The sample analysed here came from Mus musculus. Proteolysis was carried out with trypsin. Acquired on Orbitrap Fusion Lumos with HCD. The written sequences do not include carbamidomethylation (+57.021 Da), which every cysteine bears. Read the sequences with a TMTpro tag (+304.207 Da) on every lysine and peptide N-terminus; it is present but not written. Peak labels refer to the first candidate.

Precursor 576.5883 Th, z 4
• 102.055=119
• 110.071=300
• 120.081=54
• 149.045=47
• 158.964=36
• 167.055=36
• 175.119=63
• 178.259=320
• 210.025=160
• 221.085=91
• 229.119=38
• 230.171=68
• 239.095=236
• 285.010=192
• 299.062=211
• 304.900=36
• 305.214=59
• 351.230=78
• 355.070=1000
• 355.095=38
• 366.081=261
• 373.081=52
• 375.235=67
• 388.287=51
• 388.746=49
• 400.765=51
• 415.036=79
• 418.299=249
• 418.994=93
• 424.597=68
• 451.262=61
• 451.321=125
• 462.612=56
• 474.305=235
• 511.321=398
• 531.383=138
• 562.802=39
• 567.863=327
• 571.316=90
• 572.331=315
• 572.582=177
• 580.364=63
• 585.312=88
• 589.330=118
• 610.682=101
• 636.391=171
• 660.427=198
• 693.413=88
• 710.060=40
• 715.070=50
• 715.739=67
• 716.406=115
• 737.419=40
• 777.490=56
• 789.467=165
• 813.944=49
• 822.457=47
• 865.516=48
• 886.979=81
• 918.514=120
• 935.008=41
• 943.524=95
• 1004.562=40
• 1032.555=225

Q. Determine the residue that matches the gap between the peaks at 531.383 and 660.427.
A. The interval measures 129.044 and matches glutamate (E), residue mass 129.043.

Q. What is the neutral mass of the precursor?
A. Using (m/z − 1.00728) × 4, the mass is 2302.324 Da.

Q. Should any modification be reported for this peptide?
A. No, there is none to report.

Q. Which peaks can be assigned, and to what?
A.
| m/z | ion |
|---|---|
| 102.06 | immonium E |
| 110.07 | immonium H |
| 175.12 | y1 |
| 305.21 | whole tag |
| 375.24 | y3 |
| 418.30 | b1 |
| 424.60 | y8+++ |
| 462.61 | y9+++ |
| 474.31 | y4 |
| 511.32 | y6++ |
| 531.38 | b2 |
| 567.86 | y7++ |
| 571.32 | y5-H2O |
| 572.33 | b9+++ |
| 585.31 | b7++ |
| 589.33 | y5 |
| 610.68 | b10+++ |
| 636.39 | y8++ |
| 660.43 | b3 |
| 693.41 | y9++ |
| 789.47 | b4 |
| 813.94 | y11-NH3++ |
| 822.46 | y11++ |
| 886.98 | y12++ |
| 918.51 | b5 |
| 935.01 | y13-NH3++ |
| 943.52 | y13++ |
| 1004.56 | a6 |
| 1032.56 | b6 |

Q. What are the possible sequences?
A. ILEEENHIKDVLSR
How sure: very high

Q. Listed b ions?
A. b1, b2, b3, b4, b5, b6, b7, b9 and b10.

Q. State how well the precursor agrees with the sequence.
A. Calculation gives m/z 576.5858, hence an error of +4.3 ppm.

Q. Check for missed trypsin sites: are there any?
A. 1 in total, after K9.